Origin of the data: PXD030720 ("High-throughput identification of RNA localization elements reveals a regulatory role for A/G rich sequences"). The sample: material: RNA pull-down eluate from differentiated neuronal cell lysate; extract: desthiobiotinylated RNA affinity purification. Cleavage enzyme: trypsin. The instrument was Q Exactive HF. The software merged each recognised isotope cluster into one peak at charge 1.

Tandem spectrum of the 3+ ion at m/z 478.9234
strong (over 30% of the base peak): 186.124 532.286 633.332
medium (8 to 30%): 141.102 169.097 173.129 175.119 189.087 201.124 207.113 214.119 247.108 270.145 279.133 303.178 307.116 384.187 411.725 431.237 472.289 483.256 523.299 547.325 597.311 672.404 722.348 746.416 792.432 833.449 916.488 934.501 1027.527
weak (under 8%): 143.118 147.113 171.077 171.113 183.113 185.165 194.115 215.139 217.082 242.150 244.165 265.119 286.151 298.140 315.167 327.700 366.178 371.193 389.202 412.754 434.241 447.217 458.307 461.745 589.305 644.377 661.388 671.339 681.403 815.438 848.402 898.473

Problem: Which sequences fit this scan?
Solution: NVTSVTSLTTQQR, probability 0.99

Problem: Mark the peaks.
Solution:
- 171.08: TS-H2O internal
- 173.13: VT-CO internal
- 175.12: y1
- 183.11: VT-H2O internal
- 186.12: a2
- 189.09: TS internal
- 201.12: VT internal
- 214.12: b2
- 215.14: LT internal
- 286.15: y2-NH3
- 298.14: b3-NH3
- 303.18: y2
- 315.17: b3
- 384.19: b4-H2O
- 389.20: TSVT internal
- 431.24: y3
- 483.26: b5-H2O
- 532.29: y4
- 633.33: y5
- 671.34: b7-H2O
- 746.42: y6
- 815.44: y7-H2O
- 833.45: y7
- 916.49: y8-H2O
- 934.50: y8

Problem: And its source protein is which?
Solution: Myb-binding protein 1A (Mybbp1a, Q7TPV4), residues 556 to 568.